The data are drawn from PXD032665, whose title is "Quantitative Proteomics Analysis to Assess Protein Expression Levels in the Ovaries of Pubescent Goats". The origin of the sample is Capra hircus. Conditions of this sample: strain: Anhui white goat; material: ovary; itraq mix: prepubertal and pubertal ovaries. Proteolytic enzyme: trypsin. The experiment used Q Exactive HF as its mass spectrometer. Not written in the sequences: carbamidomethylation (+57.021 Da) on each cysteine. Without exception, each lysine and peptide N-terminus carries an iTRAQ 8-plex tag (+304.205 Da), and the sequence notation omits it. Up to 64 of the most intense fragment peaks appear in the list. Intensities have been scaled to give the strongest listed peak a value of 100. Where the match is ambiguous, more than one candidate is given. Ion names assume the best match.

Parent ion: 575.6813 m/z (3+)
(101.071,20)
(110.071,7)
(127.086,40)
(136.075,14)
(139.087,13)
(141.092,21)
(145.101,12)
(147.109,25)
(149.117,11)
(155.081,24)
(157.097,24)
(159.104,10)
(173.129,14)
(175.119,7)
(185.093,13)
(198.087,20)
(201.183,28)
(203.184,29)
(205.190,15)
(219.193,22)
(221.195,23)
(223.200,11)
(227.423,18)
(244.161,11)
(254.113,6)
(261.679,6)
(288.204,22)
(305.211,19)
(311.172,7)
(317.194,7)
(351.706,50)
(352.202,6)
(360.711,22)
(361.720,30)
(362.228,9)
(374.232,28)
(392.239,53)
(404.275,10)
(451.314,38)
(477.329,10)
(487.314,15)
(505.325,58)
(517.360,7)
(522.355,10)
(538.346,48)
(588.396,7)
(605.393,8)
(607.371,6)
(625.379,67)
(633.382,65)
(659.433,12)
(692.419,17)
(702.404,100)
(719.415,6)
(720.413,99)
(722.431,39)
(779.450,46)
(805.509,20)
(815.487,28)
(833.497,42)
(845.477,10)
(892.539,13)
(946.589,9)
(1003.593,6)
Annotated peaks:
ion	m/z
imm(Q)	101.071
internal GP-CO	127.086
internal GP	155.081
cleaved tag	305.211
y4(2+)	361.720
b1	392.239
y1	451.314
a2	477.329
b2-H2O	487.314
b2	505.325
y2	538.346
a3	605.393
y3-H2O	607.371
y3	625.379
b3	633.382
a4	692.419
b4-H2O	702.404
b4	720.413
y4	722.431
y5	779.450
b5-H2O	815.487
b5	833.497
y6	892.539
b6	946.589
b7	1003.593
Rank 1: SLQSLLGPSSK (99%)
Modified residues: only the fixed ones; Molecular formula: C62[13C]14H133N19[15N]2O23; Explained intensity: 60%; Bonds covered: 10 of 10; Precursor neutral mass: 1724.022 Da; Order not shown by the fragments: none